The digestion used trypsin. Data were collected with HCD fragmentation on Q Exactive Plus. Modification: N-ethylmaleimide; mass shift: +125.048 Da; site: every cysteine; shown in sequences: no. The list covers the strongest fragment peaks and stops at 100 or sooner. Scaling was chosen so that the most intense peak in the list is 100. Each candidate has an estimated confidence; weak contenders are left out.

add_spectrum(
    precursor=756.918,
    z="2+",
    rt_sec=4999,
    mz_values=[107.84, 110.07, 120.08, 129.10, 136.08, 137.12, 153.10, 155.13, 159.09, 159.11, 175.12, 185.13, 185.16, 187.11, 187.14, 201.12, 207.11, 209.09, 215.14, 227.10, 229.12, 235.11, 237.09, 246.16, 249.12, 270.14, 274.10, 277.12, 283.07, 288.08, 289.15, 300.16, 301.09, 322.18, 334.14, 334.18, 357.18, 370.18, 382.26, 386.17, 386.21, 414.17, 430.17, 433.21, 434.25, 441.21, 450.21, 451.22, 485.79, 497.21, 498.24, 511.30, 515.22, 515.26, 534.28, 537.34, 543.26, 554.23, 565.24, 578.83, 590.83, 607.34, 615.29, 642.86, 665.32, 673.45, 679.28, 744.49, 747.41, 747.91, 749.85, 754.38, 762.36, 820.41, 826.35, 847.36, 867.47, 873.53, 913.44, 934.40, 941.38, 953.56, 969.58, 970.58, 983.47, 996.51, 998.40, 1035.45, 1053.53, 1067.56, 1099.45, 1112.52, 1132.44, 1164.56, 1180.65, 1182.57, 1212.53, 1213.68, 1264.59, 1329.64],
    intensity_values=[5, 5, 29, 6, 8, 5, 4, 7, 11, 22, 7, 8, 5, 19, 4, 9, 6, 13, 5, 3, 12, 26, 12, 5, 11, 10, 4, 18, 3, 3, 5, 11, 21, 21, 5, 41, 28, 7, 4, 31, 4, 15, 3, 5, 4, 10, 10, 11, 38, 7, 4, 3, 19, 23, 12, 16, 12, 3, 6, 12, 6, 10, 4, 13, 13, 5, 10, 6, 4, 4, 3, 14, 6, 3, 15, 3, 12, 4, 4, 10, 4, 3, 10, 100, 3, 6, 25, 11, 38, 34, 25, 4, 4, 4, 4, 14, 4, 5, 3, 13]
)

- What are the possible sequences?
  DLAGWPEAK[Label:13C(6)15N(2)]PAAIR[Label:13C(6)15N(4)], very high, 99%

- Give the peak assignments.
  immonium W 159.09
y1 185.13
a2 201.12
b2 229.12
b3 300.16
b4 357.18
int PEAK[Label:13C(6)15N(2)] 434.25
y9(2+) 485.79
a5 515.26
y5 537.34
b5 543.26
y10(2+) 578.83
y11(2+) 607.34
y12(2+) 642.86
y6 673.45
y7 744.49
p-18(2+) 747.91
y8 873.53
y9-17 953.56
y9 970.58
y11 1213.68

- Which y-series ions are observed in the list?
  y1, y5, y6, y7, y8, y9, y10, y11 and y12.

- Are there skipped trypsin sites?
  No missed sites.